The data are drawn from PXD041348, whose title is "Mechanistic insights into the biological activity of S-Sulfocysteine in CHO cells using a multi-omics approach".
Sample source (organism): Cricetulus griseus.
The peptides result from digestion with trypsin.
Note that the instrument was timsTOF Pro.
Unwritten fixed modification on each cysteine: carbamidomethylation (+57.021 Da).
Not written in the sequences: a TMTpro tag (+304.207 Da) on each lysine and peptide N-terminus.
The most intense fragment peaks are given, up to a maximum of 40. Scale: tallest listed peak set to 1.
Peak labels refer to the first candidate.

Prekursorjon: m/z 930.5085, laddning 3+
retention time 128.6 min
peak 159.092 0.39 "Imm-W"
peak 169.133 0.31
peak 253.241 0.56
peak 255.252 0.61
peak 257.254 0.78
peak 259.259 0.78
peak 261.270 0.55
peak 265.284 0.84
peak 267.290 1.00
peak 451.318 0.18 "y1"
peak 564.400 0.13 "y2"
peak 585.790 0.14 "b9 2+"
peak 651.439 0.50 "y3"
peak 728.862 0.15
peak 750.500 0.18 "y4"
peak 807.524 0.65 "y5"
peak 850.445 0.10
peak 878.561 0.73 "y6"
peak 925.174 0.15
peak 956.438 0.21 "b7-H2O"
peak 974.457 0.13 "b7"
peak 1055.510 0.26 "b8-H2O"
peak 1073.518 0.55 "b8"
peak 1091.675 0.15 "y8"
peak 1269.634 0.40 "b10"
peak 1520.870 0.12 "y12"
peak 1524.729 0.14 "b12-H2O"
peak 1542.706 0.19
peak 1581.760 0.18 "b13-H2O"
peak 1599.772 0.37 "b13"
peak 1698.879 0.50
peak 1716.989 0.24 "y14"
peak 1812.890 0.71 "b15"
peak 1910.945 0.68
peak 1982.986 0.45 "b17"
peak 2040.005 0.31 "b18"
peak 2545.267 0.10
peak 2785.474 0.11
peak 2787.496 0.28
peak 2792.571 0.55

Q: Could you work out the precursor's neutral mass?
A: 2788.504 Da, which is the difference m/z − 1.00728 multiplied by 3.

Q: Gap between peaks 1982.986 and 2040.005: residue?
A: The separation is 57.019, consistent with glycine (G) at residue mass 57.021.

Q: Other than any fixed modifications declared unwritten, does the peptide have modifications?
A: No, none to report.

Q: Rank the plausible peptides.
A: {"GEHGDSSVPVWSGVNVAGVSLK": 0.99}

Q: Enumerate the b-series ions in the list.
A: b7, b8, b9, b10, b13, b15, b17 and b18.

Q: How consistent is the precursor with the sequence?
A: Taking 930.5074 as the calculated m/z, the error equals +1.1 ppm.

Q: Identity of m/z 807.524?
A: m/z 807.524 corresponds to y5, i.e. the last 5 residues (GVSLK), charge 1+.

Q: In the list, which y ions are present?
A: y1, y2, y3, y4, y5, y6, y8, y12 and y14.